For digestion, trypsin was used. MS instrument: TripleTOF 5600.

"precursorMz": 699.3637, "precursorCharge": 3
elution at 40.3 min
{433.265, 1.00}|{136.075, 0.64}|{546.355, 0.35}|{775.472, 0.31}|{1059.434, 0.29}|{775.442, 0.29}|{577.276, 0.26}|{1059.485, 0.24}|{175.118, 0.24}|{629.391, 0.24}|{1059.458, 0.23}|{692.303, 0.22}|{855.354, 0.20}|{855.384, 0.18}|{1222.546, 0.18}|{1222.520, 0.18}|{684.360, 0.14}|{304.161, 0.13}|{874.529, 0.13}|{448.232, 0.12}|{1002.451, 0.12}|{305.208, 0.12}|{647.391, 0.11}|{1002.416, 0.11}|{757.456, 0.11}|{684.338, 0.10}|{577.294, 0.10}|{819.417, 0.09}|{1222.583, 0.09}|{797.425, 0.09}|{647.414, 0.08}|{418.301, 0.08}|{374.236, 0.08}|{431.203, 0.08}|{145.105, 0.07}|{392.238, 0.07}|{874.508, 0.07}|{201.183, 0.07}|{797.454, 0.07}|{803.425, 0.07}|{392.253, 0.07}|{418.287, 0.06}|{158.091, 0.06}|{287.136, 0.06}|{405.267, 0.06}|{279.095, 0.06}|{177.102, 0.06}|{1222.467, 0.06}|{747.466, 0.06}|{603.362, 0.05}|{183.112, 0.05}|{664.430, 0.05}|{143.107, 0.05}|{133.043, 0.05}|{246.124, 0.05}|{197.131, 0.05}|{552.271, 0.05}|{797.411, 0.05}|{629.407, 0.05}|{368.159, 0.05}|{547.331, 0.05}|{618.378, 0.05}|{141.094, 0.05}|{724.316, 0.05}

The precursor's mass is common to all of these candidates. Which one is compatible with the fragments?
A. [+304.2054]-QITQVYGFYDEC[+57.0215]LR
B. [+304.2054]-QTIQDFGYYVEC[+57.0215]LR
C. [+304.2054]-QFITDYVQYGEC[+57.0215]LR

Answer A: [+304.2054]-QITQVYGFYDEC[+57.0215]LR. Matched b and y ions stand at 13 for A, 7 for B and 4 for C.

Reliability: 99%
Identified fragments: {"imm. C(cam)": 133.043, "imm. Y": 136.075, "y1-NH3": 158.091, "y1": 175.118, "internal-YGF": 368.159, "y3-NH3": 431.203, "b1": 433.265, "y3": 448.232, "b2": 546.355, "y4": 577.276, "b3-H2O": 629.391, "b3": 647.414, "y5": 692.303, "a4": 747.466, "b4-H2O": 757.456, "b4": 775.472, "y6": 855.354, "b5": 874.529, "y7": 1002.451, "y8": 1059.458, "y9": 1222.520}